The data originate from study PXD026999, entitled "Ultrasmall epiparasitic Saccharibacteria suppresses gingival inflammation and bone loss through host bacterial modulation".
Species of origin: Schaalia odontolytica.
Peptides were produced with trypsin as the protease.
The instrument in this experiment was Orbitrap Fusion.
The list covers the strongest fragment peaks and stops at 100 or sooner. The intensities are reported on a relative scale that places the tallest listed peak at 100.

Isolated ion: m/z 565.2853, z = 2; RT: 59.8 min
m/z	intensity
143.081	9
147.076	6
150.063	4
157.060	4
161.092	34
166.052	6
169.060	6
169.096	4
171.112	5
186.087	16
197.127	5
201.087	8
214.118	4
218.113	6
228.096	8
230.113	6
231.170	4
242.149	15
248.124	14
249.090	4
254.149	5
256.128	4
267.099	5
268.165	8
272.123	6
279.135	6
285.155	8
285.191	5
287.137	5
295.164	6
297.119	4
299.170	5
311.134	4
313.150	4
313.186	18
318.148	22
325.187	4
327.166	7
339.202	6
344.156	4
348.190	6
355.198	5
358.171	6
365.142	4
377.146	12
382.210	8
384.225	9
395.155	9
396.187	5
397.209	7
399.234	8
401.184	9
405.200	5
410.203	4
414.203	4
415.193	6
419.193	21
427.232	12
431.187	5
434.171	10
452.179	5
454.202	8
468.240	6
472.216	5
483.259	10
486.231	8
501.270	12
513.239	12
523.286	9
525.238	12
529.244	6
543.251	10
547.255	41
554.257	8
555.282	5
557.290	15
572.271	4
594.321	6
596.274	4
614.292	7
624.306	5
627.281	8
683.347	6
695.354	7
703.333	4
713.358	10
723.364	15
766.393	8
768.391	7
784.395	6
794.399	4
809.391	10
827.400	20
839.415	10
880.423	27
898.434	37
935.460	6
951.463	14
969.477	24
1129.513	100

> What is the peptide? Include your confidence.
GQAGIGAGASGAAAA 0.99

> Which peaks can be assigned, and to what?
y2-H2O 143.081; y2 161.092; b2-NH3 169.060; b2 186.087; y3-H2O 214.118; internal-AGI 242.149; y4-H2O 285.155; internal-AGAS 287.137; b4-NH3 297.119; internal-AGIG 299.170; a5 399.234; b5-NH3 410.203; b5 427.232; b7 555.282; b9 683.347; y10 703.333; b11-H2O 809.391; b11 827.400; b12-H2O 880.423; b12 898.434; b13-H2O 951.463; b13 969.477

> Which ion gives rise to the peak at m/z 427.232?
The annotation at m/z 427.232 is b5, which stands for the first 5 residues (GQAGI), charge 1+.

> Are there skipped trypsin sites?
It has none.

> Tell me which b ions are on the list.
b2, b5, b7, b9, b11, b12 and b13.